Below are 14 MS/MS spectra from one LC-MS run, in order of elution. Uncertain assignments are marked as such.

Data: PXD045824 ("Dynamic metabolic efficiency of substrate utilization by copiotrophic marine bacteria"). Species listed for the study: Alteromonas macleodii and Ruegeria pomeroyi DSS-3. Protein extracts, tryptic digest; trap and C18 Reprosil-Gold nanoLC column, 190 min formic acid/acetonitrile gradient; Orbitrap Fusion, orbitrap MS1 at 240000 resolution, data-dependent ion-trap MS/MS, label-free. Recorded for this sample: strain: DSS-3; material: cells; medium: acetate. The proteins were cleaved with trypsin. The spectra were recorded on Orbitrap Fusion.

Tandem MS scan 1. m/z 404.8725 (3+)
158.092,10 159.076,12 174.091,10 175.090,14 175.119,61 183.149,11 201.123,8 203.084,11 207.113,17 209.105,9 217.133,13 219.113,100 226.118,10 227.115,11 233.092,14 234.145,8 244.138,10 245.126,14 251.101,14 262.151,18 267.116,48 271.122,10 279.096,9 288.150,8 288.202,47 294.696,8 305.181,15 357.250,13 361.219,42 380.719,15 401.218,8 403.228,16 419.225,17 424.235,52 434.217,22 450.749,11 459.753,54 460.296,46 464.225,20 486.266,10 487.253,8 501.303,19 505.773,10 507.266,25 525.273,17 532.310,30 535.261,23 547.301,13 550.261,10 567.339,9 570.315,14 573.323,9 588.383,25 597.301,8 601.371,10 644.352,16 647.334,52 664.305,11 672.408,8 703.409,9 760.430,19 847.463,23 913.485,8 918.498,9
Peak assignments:
* 175.119 = y1+
* 262.151 = y2+
* 361.219 = y3+
* 588.383 = y5+
* 294.696 = y5++
* 703.409 = y6+
* 760.430 = y7+
* 380.719 = y7++
* 847.463 = y8+
* 424.235 = y8++
* 918.498 = y9+
* 459.753 = y9++
* 525.273 = y10++
* 158.092 = y1-NH3+
* 244.138 = y2-H2O+
* 245.126 = y2-NH3+
* 450.749 = y9-H2O++
* 267.116 = a2+
Proposed sequence: YMASGDKVVSR
Reliability: high
Chemical formula: C51H85N15O17S | Calculated monoisotopic mass: 1211.5969 Da | Bond coverage: 9 of 10 | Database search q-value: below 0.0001 | Protein match: Glycosyl transferase, group 2 family protein (SPO2649, Q5LQ47) | Location: 272-282 | Observed mass: 1211.596 Da

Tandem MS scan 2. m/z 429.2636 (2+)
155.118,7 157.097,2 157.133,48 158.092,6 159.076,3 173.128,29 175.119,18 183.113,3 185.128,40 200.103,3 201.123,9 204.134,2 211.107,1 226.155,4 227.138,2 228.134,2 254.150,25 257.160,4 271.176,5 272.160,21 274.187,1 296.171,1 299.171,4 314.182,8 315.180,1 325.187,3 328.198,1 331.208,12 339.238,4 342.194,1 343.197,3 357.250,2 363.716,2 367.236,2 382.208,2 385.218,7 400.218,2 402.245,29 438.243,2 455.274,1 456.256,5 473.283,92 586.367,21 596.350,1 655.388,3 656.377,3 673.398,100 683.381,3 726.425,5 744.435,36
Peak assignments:
* 175.119 = y1+
* 274.187 = y2+
* 331.208 = y3+
* 402.245 = y4+
* 473.283 = y5+
* 586.367 = y6+
* 673.398 = y7+
* 744.435 = y8+
* 185.128 = b2+
* 272.160 = b3+
* 158.092 = y1-NH3+
* 257.160 = y2-NH3+
* 314.182 = y3-NH3+
* 385.218 = y4-NH3+
* 456.256 = y5-NH3+
* 655.388 = y7-H2O+
* 656.377 = y7-NH3+
* 328.198 = y7-H2O++
* 726.425 = y8-H2O+
* 363.716 = y8-H2O++
* 254.150 = b3-H2O+
* 367.236 = b4-H2O+
* 157.133 = a2+
* 157.097 = int GV
* 159.076 = int AS
* 173.128 = int SI-CO
* 183.113 = int SI-H2O
* 200.103 = int AAG
* 201.123 = int SI
* 228.134 = int AGV
* 299.171 = int AAGV
* 343.197 = int ASIA
Proposed sequence: LASIAAGVR
Reliability: high
Chemical formula: C37H68N12O11 | Calculated monoisotopic mass: 856.5131 Da | Bond coverage: 8 of 8 | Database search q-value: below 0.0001 | Protein match: Arginine biosynthesis bifunctional protein ArgJ (argJ, Q5LWL6) | Location: 26-34 | Observed mass: 856.513 Da

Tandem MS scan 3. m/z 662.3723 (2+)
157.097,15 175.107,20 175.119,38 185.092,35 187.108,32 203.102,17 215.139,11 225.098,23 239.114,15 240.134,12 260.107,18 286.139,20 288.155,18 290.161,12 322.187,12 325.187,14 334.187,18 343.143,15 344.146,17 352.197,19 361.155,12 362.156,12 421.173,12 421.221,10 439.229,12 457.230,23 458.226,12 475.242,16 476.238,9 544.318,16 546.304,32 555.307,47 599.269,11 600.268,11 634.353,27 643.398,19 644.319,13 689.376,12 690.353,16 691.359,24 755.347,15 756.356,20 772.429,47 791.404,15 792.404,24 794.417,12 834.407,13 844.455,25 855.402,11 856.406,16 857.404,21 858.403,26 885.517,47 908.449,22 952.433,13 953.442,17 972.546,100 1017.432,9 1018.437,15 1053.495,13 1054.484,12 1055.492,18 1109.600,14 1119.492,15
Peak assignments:
* 175.119 = y1+
* 544.318 = y5+
* 772.429 = y7+
* 885.517 = y8+
* 972.546 = y9+
* 1109.600 = y10+
* 555.307 = y10++
* 215.139 = b2+
* 352.197 = b3+
* 439.229 = b4+
* 546.304 = y10-H2O++
* 334.187 = b3-H2O+
* 421.221 = b4-H2O+
Proposed sequence: LTHSIEVAQVAR
Reliability: high
Chemical formula: C57H98N18O18 | Calculated monoisotopic mass: 1322.7306 Da | Bond coverage: 6 of 11 | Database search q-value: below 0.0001 | Protein match: Deoxyguanosinetriphosphate triphosphohydrolase-like protein (SPO2505, Q5LQI5) | Location: 64-75 | Observed mass: 1322.730 Da

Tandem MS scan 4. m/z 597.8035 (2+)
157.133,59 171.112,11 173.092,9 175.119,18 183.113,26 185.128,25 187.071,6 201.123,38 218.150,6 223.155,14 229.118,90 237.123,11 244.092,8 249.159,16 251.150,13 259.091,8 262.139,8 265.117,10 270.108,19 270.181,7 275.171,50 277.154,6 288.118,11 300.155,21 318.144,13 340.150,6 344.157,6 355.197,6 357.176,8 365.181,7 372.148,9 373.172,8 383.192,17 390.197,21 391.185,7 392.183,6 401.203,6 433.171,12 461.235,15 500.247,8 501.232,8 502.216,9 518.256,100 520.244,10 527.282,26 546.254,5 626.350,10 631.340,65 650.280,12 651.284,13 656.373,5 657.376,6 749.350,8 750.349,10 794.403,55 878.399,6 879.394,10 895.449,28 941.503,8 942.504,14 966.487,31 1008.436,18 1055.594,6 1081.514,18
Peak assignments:
* 218.150 = y2+
* 275.171 = y3+
* 390.197 = y4+
* 461.235 = y5+
* 518.256 = y6+
* 631.340 = y7+
* 794.403 = y8+
* 895.449 = y9+
* 966.487 = y10+
* 1081.514 = y11+
* 229.118 = b2+
* 300.155 = b3+
* 401.203 = b4+
* 373.172 = y4-NH3+
* 500.247 = y6-H2O+
* 501.232 = y6-NH3+
* 383.192 = b4-H2O+
* 546.254 = b5-H2O+
* 201.123 = a2+
* 171.112 = int IG
* 173.092 = int AT
* 187.071 = int DA
* 237.123 = int TY-CO
* 244.092 = int GAD
* 249.159 = int YI-CO
* 265.117 = int TY
* 270.108 = int DAT-H2O
* 277.154 = int YI
* 288.118 = int DAT
* 357.176 = int IGAD
Proposed sequence: LDATYIGADGAK
Reliability: high
Chemical formula: C52H83N13O19 | Calculated monoisotopic mass: 1193.5928 Da | Bond coverage: 10 of 11 | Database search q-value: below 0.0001 | Protein match: Threonine--tRNA ligase (thrS, Q5LTX8) | Location: 503-514 | Observed mass: 1193.592 Da

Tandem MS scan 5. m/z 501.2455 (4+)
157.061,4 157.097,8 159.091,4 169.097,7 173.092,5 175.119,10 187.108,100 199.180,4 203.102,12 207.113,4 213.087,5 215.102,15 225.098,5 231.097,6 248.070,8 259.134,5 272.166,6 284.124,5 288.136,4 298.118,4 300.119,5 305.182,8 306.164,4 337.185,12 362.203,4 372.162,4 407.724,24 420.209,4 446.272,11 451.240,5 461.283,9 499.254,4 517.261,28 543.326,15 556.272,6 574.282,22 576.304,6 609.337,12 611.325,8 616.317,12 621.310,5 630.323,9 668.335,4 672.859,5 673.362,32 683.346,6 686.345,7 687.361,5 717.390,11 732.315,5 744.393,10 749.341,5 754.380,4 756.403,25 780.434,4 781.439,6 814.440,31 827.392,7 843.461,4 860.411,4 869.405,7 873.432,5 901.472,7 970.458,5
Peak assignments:
* 717.390 = y6+
* 814.440 = y7+
* 407.724 = y7++
* 901.472 = y8+
* 451.240 = y8++
* 215.102 = b2+
* 621.310 = y12-NH3++
* 187.108 = a2+
* 668.335 = int PGDRIE
Proposed sequence: DVFSHTGVNGSSPGDRIEK
Reliability: low
Observed mass: 2000.953 Da

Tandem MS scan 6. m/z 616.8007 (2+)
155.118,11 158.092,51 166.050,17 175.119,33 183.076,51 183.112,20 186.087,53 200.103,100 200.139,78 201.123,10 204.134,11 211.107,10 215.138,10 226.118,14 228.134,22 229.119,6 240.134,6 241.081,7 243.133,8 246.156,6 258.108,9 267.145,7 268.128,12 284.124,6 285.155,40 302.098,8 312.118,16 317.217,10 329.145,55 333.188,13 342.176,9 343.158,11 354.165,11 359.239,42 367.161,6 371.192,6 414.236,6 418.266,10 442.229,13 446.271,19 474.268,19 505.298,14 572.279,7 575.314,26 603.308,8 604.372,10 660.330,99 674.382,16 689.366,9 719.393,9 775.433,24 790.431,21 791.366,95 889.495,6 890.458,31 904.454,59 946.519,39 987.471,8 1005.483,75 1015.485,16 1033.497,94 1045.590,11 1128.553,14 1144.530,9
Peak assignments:
* 175.119 = y1+
* 246.156 = y2+
* 359.239 = y3+
* 474.268 = y4+
* 603.308 = y5+
* 660.330 = y6+
* 791.366 = y7+
* 904.454 = y8+
* 1033.497 = y9+
* 200.103 = b2+
* 329.145 = b3+
* 442.229 = b4+
* 158.092 = y1-NH3+
* 1015.485 = y9-H2O+
* 1144.530 = y10-NH3+
* 572.279 = y10-H2O++
* 183.076 = b2-NH3+
* 312.118 = b3-NH3+
* 414.236 = a4+
* 201.123 = int DL-CO
* 215.138 = int EL-CO
* 229.119 = int DL
* 243.133 = int EL
* 258.108 = int QE
* 302.098 = int GED
* 371.192 = int QEL
Proposed sequence: AQELMGEDLAR
Reliability: high
Chemical formula: C50H85N15O19S | Calculated monoisotopic mass: 1231.5867 Da | Bond coverage: 9 of 10 | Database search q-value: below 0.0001 | Protein match: Component of SufBCD complex (SPO2075, Q5LRQ0) | Location: 129-139 | Observed mass: 1231.587 Da

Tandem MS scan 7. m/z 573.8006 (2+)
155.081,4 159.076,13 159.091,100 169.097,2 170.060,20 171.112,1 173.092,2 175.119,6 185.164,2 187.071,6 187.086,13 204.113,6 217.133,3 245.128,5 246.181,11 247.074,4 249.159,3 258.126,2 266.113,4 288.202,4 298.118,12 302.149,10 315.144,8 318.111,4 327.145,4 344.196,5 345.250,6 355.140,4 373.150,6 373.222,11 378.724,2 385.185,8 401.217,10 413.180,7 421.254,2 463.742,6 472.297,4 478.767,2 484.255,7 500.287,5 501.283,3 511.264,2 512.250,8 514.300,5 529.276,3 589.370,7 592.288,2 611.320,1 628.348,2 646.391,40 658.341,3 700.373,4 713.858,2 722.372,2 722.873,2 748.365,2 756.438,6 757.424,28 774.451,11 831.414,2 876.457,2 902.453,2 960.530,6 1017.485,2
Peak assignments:
* 246.181 = y2+
* 345.250 = y3+
* 589.370 = y5+
* 646.391 = y6+
* 774.451 = y7+
* 960.530 = y8+
* 187.071 = b2+
* 373.150 = b3+
* 757.424 = y7-NH3+
* 355.140 = b3-H2O+
* 159.076 = a2+
* 155.081 = int GP
* 217.133 = int PF-CO
* 245.128 = int PF
* 302.149 = int GPF
* 315.144 = int WQ
* 344.196 = int PFV
* 401.217 = int GPFV
* 159.091 = imm(W)
Proposed sequence: DAWQGPFVVK
Reliability: high
Chemical formula: C55H79N13O14 | Calculated monoisotopic mass: 1145.5869 Da | Bond coverage: 6 of 9 | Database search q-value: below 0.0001 | Protein match: FMN-dependent alpha-hydroxy acid dehydrogenase family protein (SPO1172, Q5LU86) | Location: 245-254 | Observed mass: 1145.587 Da
Looks chimeric with: MDAMWPEIR, 2+, precursor 574.77. Ions: y1+ 175.119, b2+ 247.074, y2+ 288.202, b3+ 318.111, y4+ 514.300, y5+ 700.373, y6+ 831.414, y7+ 902.453, y8+ 1017.485

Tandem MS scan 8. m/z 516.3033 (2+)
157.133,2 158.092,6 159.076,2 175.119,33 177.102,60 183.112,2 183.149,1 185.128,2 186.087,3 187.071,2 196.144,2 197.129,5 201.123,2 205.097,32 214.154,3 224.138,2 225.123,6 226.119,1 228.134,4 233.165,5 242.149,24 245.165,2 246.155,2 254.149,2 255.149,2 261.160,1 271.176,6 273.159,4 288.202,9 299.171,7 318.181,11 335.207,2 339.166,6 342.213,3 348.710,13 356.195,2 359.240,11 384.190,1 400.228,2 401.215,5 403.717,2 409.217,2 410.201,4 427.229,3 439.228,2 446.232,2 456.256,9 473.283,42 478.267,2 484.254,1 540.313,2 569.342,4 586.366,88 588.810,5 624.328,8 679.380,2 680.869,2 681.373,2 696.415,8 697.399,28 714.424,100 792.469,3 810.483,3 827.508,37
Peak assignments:
* 175.119 = y1+
* 288.202 = y2+
* 359.240 = y3+
* 473.283 = y4+
* 586.366 = y5+
* 714.424 = y6+
* 827.508 = y7+
* 205.097 = b2+
* 318.181 = b3+
* 158.092 = y1-NH3+
* 271.176 = y2-NH3+
* 342.213 = y3-NH3+
* 456.256 = y4-NH3+
* 569.342 = y5-NH3+
* 697.399 = y6-NH3+
* 810.483 = y7-NH3+
* 177.102 = a2+
* 157.133 = int AL-CO
* 185.128 = int AL
* 186.087 = int NA
* 214.154 = int IQ-CO
* 228.134 = int LN
* 233.165 = int FI-CO
* 242.149 = int IQ
* 261.160 = int FI
* 299.171 = int LNA
* 356.195 = int QLN
* 427.229 = int QLNA
Proposed sequence: GFIQLNALR
Reliability: high
Chemical formula: C47H78N14O12 | Calculated monoisotopic mass: 1030.5924 Da | Bond coverage: 7 of 8 | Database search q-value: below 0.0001 | Protein match: Argininosuccinate synthase (argG, Q5LWG3) | Location: 387-395 | Observed mass: 1030.592 Da

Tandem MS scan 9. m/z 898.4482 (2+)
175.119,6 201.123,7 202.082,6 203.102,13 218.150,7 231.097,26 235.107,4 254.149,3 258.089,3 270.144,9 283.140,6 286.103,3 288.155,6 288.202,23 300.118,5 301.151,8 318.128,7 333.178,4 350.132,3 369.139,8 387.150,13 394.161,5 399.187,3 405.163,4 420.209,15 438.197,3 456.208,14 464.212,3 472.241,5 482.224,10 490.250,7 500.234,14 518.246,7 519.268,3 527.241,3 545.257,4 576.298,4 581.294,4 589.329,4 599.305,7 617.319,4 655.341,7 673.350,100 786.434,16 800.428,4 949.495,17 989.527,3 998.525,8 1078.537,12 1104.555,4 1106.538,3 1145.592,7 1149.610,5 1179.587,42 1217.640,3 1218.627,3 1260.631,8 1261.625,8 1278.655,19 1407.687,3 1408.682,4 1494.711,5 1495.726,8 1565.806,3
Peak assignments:
* 218.150 = y2+
* 333.178 = y3+
* 420.209 = y4+
* 519.268 = y5+
* 576.298 = y6+
* 673.350 = y7+
* 786.434 = y8+
* 949.495 = y9+
* 1078.537 = y10+
* 1179.587 = y11+
* 1278.655 = y12+
* 1565.806 = y15+
* 231.097 = b2+
* 318.128 = b3+
* 405.163 = b4+
* 518.246 = b5+
* 617.319 = b6+
* 201.123 = y2-NH3+
* 655.341 = y7-H2O+
* 581.294 = y11-H2O++
* 1260.631 = y12-H2O+
* 1261.625 = y12-NH3+
* 300.118 = b3-H2O+
* 387.150 = b4-H2O+
* 500.234 = b5-H2O+
* 599.305 = b6-H2O+
* 203.102 = a2+
* 490.250 = a5+
* 254.149 = int PGV
* 270.144 = int SSL-H2O
* 288.155 = int SSL
* 394.161 = int TEY
* 456.208 = int PGVSD
* 527.241 = int PGVSDA
Proposed sequence: TESSLVTEYLPGVSDAK
Reliability: high
Chemical formula: C78H126N18O30 | Calculated monoisotopic mass: 1794.8887 Da | Bond coverage: 14 of 16 | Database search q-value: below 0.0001 | Protein match: Cytochrome c domain-containing protein (SPOA0039, Q5LLJ8) | Location: 486-502 | Observed mass: 1794.882 Da

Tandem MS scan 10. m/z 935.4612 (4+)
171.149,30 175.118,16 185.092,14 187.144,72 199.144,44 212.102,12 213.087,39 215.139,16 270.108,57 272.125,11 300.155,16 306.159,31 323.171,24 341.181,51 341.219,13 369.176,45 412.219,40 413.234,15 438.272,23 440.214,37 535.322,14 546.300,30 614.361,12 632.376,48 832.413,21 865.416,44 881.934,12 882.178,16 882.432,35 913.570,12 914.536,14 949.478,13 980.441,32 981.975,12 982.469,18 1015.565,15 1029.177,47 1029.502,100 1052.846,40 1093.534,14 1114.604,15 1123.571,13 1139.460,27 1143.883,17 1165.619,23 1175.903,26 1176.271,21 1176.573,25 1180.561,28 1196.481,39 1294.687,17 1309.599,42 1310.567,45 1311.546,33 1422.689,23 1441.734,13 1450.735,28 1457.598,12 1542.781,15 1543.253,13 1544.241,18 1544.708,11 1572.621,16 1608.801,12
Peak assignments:
* 175.118 = y1+
* 546.300 = y6+
* 865.416 = y9+
* 980.441 = y10+
* 1093.534 = y11+
* 1180.561 = y12+
* 1309.599 = y13+
* 1422.689 = y14+
* 981.975 = y19++
* 1543.253 = y30++
* 1029.177 = y30+++
* 1052.846 = y31+++
* 881.934 = y35++++
* 215.139 = b2+
* 187.144 = a2+
* 270.108 = int PDG
* 272.125 = int DGV
* 369.176 = int PDGV
* 440.214 = int PDGVA
* 882.178 = y35++++ 13C
* 882.432 = y35++++ 13C2
* 982.469 = y19++ 13C
Proposed sequence: TLPDGVAPTGEVVTRPADGAQFHIESLDGFDSAAAAR
Reliability: fairly high
Chemical formula: C162H252N46O56 | Calculated monoisotopic mass: 3737.8285 Da | Bond coverage: 12 of 36 | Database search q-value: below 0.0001 | Protein match: Transporter, AcrB/AcrD/AcrF family (SPO2332, Q5LR00) | Location: 938-974 | Observed mass: 3737.816 Da

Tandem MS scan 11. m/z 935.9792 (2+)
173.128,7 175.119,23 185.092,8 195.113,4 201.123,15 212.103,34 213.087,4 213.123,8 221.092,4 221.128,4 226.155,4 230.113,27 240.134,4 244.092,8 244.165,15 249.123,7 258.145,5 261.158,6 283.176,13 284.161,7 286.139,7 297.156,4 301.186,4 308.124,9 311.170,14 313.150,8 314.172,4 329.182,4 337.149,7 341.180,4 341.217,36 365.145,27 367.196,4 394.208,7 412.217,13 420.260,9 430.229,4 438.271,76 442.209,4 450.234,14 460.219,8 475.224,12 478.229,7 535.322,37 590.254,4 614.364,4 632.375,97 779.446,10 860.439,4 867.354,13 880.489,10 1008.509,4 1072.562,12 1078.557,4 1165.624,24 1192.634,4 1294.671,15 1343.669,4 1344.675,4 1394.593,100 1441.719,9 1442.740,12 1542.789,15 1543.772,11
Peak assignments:
* 244.165 = y2+
* 341.217 = y3+
* 438.271 = y4+
* 535.322 = y5+
* 632.375 = y6+
* 779.446 = y7+
* 880.489 = y8+
* 1165.624 = y11+
* 1294.671 = y12+
* 1441.719 = y13+
* 1542.789 = y14+
* 230.113 = b3+
* 329.182 = b4+
* 430.229 = b5+
* 226.155 = y2-H2O+
* 420.260 = y4-H2O+
* 212.103 = b3-H2O+
* 311.170 = b4-H2O+
* 412.217 = b5-H2O+
* 301.186 = a4+
* 173.128 = int TV-CO
* 195.113 = int PP
* 201.123 = int TV
* 221.128 = int TF-CO
* 249.123 = int TF
* 286.139 = int GDI
Proposed sequence: GATVTFEGDITFPPPPPK
Reliability: high
Chemical formula: C88H131N19O26 | Calculated monoisotopic mass: 1869.9513 Da | Bond coverage: 12 of 17 | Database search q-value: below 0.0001 | Protein match: NAD(P) transhydrogenase subunit alpha (pntA, Q5LPM8) | Location: 362-379 | Observed mass: 1869.944 Da

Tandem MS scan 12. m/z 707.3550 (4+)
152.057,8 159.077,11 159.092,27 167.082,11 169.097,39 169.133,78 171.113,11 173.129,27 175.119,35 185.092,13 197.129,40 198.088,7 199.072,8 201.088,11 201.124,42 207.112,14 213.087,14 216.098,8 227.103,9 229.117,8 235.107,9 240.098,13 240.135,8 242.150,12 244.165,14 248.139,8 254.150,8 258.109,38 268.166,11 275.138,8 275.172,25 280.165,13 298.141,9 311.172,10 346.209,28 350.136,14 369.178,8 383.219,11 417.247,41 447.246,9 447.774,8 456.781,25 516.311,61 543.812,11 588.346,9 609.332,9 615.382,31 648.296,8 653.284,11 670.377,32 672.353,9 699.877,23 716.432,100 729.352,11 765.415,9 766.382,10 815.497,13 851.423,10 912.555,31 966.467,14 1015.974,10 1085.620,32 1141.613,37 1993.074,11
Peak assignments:
* 275.172 = y3+
* 346.209 = y4+
* 417.247 = y5+
* 516.311 = y6+
* 615.382 = y7+
* 716.432 = y8+
* 815.497 = y9+
* 912.555 = y10+
* 456.781 = y10++
* 258.109 = b3+
* 201.124 = y2-NH3+
* 447.774 = y10-H2O++
* 240.098 = b3-H2O+
* 242.150 = int VAA
* 350.136 = int SFD
Proposed sequence: GAEQSFDISADLHELAETPVTVVAAGAK
Reliability: fairly high
Chemical formula: C123H196N32O44 | Calculated monoisotopic mass: 2825.4083 Da | Bond coverage: 9 of 27 | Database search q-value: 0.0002 | Protein match: Pseudouridine-5'-phosphate glycosidase (psuG, Q5LRR4) | Location: 131-158 | Observed mass: 2825.391 Da

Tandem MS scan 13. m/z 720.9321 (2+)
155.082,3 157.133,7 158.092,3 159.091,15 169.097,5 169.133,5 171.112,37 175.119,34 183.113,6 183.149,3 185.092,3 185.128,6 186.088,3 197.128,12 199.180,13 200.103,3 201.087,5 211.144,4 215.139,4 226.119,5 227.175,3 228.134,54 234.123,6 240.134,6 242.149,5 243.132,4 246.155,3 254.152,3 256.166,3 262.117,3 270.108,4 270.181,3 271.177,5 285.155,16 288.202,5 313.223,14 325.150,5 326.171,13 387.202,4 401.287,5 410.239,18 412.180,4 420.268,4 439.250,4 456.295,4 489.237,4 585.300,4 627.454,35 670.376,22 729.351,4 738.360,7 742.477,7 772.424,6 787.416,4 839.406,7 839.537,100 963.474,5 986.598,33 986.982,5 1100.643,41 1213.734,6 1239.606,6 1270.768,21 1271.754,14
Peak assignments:
* 175.119 = y1+
* 288.202 = y2+
* 401.287 = y3+
* 627.454 = y5+
* 742.477 = y6+
* 839.537 = y7+
* 420.268 = y7++
* 986.598 = y8+
* 1100.643 = y9+
* 1213.734 = y10+
* 1270.768 = y11+
* 171.112 = b2+
* 228.134 = b3+
* 158.092 = y1-NH3+
* 271.177 = y2-NH3+
* 585.300 = b6-NH3+
* 199.180 = int LL-CO
* 227.175 = int LL
* 234.123 = int NF-CO
* 262.117 = int NF
* 270.181 = int VGL
* 285.155 = int GLN
* 326.171 = int PDL
Proposed sequence: AVGLNFPDLLIIR
Reliability: high
Chemical formula: C68H113N17O17 | Calculated monoisotopic mass: 1439.8500 Da | Bond coverage: 10 of 12 | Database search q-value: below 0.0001 | Protein match: Oxidoreductase, zinc-binding dehydrogenase family (SPO2548, Q5LQE2) | Location: 37-49 | Observed mass: 1439.850 Da

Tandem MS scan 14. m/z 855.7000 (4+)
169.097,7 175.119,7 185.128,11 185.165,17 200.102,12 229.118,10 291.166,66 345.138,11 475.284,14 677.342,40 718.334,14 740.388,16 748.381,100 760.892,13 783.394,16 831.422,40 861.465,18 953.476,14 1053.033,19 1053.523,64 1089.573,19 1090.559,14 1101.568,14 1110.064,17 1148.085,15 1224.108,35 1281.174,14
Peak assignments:
* 291.166 = y3+
* 475.284 = y5+
* 677.342 = y7+
* 748.381 = y8+
* 861.465 = y9+
* 1089.573 = y11+
* 783.394 = b14++
* 1053.033 = b20++
* 185.128 = int IA
* 229.118 = int DI
* 345.138 = int ASDA
Proposed sequence: LKKEDHDITDSPVSPSQLGGIIDLIASDAISGK
Reliability: fairly high
Chemical formula: C148H247N39O53 | Calculated monoisotopic mass: 3418.7831 Da | Bond coverage: 8 of 32 | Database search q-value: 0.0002 | Protein match: Aspartyl/glutamyl-tRNA(Asn/Gln) amidotransferase subunit B (gatB, Q5LPK1) | Location: 382-414 | Observed mass: 3418.771 Da